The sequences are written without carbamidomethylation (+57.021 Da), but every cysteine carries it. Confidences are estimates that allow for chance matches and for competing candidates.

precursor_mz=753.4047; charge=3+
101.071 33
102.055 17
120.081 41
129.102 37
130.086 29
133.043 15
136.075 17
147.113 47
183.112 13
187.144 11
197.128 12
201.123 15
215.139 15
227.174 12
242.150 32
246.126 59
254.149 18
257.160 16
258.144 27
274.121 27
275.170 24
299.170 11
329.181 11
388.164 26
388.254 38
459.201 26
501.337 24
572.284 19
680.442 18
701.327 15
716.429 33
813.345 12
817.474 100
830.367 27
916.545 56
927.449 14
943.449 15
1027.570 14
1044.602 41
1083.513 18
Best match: CLNALEELGTLQVTSQILQK - very high
Mods: only the fixed ones
Molecular formula: C97H168N26O33S
Mass error: -2.9 ppm
Bond coverage: 15 of 19
Source protein: Hepatoma-derived growth factor-related protein 2 (HDGFL2, Q7Z4V5)
Position in protein: 496-515
Organism: Homo sapiens
Precursor neutral mass: 2257.192 Da
Order not shown by the fragments: C1-L2, G9-L11, S15-Q16
Ion assignments:
- 101.071: Q immonium
- 102.055: E immonium
- 129.102: y1-18
- 130.086: y1-17
- 133.043: a1
- 147.113: y1
- 183.112: int VT-18
- 187.144: int TL-28
- 197.128: int TL-18
- 201.123: int VT
- 215.139: int TL
- 227.174: int IL
- 242.150: int LQ
- 246.126: a2
- 257.160: y2-18
- 258.144: y2-17
- 274.121: b2
- 275.170: y2
- 299.170: int LNA
- 329.181: int QVT
- 388.164: b3
- 388.254: y3
- 459.201: b4
- 501.337: y4
- 572.284: b5
- 701.327: b6
- 716.429: y6
- 813.345: b7-17
- 817.474: y7
- 830.367: b7
- 916.545: y8
- 943.449: b8
- 1027.570: y9-17
- 1044.602: y9
- 1083.513: b10-18

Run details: Biological source: Homo sapiens. Proteins were subjected to digestion with trypsin. How were the ions fragmented? By HCD.